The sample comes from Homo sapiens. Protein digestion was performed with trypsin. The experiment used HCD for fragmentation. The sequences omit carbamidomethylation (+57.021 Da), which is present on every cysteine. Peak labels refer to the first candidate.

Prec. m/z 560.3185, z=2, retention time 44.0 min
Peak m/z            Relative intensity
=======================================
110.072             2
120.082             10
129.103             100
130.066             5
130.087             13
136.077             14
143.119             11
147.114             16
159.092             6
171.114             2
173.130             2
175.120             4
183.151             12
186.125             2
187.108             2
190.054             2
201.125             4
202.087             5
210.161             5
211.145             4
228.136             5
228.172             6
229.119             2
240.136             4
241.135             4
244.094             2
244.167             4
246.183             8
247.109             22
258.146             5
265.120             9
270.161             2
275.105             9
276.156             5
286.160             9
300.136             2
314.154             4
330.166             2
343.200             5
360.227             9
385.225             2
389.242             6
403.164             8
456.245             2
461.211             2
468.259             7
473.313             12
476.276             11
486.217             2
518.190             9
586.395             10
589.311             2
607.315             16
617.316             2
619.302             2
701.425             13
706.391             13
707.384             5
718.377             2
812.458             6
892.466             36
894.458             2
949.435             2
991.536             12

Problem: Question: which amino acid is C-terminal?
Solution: Lysine, symbol K.

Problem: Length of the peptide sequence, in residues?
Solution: The peptide has 9 residues.

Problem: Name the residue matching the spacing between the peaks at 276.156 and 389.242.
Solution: They sit 113.086 apart, and that matches leucine or isoleucine (L/I) (residue mass 113.084).

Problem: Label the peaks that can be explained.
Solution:
* 147.114 = y1+ +K
* 276.156 = y2+ +E
* 389.242 = y3+ +L
* 476.276 = y4+ +S
* 607.315 = y5+ +M
* 706.391 = y6+ +V
* 892.466 = y7+ +W
* 991.536 = y8+ +V
* 228.172 = b2+ +KV
* 129.103 = y1-H2O+
* 130.087 = y1-NH3+
* 258.146 = y2-H2O+
* 589.311 = y5-H2O+
* 210.161 = b2-H2O+
* 211.145 = b2-NH3+
* 330.166 = internal SLE
* 385.225 = internal VWV
* 461.211 = internal MSLE
* 159.092 = imm(W)

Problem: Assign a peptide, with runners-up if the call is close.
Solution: KVWVMSLEK (almost certain, 99%)